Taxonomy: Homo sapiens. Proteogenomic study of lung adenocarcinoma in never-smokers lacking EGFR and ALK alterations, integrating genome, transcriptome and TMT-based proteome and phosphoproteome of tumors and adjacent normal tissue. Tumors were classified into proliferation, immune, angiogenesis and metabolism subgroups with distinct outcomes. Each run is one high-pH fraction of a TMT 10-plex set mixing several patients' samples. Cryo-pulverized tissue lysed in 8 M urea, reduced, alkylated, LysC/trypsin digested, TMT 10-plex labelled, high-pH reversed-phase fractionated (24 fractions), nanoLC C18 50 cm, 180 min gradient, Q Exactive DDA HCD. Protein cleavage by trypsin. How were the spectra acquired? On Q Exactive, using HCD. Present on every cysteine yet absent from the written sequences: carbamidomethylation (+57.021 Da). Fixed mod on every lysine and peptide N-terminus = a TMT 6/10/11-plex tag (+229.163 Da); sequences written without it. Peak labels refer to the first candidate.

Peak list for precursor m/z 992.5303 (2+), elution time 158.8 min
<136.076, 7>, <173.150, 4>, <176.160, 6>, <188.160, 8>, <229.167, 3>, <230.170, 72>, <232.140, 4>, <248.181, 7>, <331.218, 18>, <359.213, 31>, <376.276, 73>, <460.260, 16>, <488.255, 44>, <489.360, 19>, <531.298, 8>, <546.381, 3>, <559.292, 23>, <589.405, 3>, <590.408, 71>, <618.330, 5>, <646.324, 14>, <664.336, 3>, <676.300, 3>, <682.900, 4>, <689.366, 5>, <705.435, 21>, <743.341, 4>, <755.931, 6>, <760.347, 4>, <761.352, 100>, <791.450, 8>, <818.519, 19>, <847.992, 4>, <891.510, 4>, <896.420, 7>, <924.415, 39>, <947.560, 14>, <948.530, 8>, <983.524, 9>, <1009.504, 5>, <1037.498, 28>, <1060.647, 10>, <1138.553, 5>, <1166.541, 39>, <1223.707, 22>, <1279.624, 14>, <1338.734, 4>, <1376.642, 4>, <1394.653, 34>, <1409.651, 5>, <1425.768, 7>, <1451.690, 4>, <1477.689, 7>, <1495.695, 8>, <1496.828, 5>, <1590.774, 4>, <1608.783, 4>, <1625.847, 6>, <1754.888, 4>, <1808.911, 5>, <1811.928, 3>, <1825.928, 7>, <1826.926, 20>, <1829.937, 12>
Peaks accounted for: y1 at 376.276, y2 at 489.360, y3 at 590.408, y4 at 705.435, y5 at 818.519, y6 at 947.560, y7 at 1060.647, y8 at 1223.707, y9 at 1338.734, y10 at 1425.768, y12 at 1625.847, b1 at 359.213, b2 at 488.255, b3 at 559.292, b4 at 646.324, b5 at 761.352, b6 at 924.415, b7 at 1037.498, b8 at 1166.541, b9 at 1279.624, b10 at 1394.653, b11 at 1495.695, b12 at 1608.783, b5-18 at 743.341, b10-18 at 1376.642, b11-18 at 1477.689, b12-18 at 1590.774, a1 at 331.218, a2 at 460.260, a3 at 531.298, a4 at 618.330, a6 at 896.420, a7 at 1009.504, a8 at 1138.553, p-18^2 at 983.524, imm Y at 136.076, cleaved tag at 230.170
First choice: EEASDYLELDTIK
Confidence: 0.99
PTMs: only the fixed ones
Precursor mass error: +0.3 ppm
Intensity explained: 84%
Protein match: Endoplasmin (HSP90B1, P14625)
Position in protein: 253-265
Taxon: Homo sapiens